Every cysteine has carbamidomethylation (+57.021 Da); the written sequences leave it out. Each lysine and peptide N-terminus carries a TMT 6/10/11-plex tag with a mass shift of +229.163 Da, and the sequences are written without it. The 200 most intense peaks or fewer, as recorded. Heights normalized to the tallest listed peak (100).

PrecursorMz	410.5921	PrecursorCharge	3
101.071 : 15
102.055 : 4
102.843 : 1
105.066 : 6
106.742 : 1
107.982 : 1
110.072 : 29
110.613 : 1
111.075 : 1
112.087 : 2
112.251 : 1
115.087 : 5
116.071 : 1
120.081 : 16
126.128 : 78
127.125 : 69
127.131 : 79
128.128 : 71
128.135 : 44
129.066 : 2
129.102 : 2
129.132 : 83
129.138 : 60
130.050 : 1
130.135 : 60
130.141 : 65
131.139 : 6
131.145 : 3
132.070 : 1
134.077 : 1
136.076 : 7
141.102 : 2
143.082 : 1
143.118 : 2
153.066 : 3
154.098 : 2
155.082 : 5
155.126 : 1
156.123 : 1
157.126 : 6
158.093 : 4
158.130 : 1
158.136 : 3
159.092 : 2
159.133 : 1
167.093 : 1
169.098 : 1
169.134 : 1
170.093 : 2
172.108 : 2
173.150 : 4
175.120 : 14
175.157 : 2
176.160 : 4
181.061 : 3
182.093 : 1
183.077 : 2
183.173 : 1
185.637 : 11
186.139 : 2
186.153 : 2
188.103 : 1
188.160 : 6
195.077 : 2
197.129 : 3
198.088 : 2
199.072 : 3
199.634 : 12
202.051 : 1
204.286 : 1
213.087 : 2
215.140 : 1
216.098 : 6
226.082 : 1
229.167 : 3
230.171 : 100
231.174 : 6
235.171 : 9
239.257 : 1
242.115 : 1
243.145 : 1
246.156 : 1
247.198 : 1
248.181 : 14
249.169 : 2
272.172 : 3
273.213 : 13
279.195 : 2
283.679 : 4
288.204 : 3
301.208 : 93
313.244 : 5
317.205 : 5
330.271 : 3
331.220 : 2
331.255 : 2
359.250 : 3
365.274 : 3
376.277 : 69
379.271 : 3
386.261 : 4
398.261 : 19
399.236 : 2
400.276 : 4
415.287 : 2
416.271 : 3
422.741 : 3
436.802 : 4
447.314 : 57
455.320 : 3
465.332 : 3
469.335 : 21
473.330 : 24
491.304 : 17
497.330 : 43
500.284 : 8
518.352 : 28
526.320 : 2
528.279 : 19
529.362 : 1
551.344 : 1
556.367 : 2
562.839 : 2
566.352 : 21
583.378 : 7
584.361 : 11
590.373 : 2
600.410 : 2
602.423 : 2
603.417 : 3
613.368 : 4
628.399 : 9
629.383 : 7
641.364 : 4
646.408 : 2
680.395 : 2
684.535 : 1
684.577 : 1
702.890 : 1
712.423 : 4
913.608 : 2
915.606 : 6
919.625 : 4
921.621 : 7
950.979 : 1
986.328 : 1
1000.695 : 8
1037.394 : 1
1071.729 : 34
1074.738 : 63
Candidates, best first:
#1 APVSQAAK (99%)
Modifications: only the fixed ones; Formula: C49[13C]8H98N12[15N]2O15; Precursor error: -0.0 ppm; Intensity explained: 68%; Bonds covered: 7 of 7; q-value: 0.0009; From protein: Exosome complex component 10 (EXOSC10, Q01780); Protein positions: 703-710; Protein's organism: Homo sapiens; Observed mass: 1228.754 Da
Explained peaks:
230.171 tag ion
301.208 b1
129.132 tag reporter
127.131 tag reporter
126.128 tag reporter
128.128 tag reporter
376.277 y1
127.125 tag reporter
130.141 tag reporter
130.135 tag reporter
129.138 tag reporter
447.314 y2
128.135 tag reporter
497.330 b3
518.352 y3
566.352 b4-H2O
469.335 a3
398.261 b2
101.071 imm Q
273.213 a1
584.361 b4
628.399 y4-H2O
629.383 y4-NH3
231.174 tag ion M+1
131.139 tag reporter
712.423 b5
359.250 y1-NH3
131.145 tag reporter
556.367 a4
646.408 y4

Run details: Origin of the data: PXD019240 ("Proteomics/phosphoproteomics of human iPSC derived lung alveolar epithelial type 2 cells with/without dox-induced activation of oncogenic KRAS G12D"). This one is from Homo sapiens. Experimental condition: strain: iPSC line with NKX2-1 GFP and SFTPC tdTomato reporters; material: iPSC-derived alveolar epithelial type 2 cells; genotype: doxycycline-inducible KRAS G12D in AAVS1; extract: whole proteome; tmt mix: doxycycline vs vehicle. Protease: trypsin. Measurements were performed with Q Exactive HF-X as the instrument. Multiply charged fragments may be listed at their singly charged m/z, since the data were charge-deconvoluted.